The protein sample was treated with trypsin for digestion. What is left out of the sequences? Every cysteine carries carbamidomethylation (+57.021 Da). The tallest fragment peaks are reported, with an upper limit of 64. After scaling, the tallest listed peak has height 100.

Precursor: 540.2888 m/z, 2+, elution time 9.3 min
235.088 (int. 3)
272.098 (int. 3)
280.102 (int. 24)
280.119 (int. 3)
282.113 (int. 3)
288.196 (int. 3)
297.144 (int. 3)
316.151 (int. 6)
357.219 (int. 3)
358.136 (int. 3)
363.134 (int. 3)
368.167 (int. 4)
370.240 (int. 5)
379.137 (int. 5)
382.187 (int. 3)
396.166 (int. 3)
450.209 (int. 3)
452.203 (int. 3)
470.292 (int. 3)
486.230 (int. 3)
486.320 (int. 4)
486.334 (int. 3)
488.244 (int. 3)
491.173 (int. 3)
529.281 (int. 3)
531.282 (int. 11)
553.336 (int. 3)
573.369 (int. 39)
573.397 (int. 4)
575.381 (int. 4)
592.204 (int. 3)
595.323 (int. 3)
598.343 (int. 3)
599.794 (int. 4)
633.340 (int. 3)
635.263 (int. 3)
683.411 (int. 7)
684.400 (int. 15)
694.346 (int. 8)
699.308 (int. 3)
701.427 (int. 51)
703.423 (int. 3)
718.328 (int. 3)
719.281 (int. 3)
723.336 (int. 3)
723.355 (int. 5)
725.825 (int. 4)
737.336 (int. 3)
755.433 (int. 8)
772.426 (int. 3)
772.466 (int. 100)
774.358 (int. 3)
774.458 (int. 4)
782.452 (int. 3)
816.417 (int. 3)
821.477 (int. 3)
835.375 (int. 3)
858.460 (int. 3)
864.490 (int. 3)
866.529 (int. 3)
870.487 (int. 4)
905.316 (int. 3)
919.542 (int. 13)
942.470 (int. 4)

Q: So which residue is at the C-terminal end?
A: Arginine, written R.

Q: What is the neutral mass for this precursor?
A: (m/z − 1.00728) × 2 = 1078.563 Da.

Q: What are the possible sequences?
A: {"CFAQSVVLR": 0.99}

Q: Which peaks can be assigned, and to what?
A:
mz,ion
370.240,y3-NH3
379.137,b3
486.334,y4
531.282,p-H2O²⁺
573.369,y5
683.411,y6-H2O
684.400,y6-NH3
701.427,y6
755.433,y7-NH3
772.466,y7
774.358,b7-H2O
919.542,y8

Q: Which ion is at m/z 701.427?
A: m/z 701.427 is due to y6, that is, the last 6 residues (QSVVLR), charge 1+.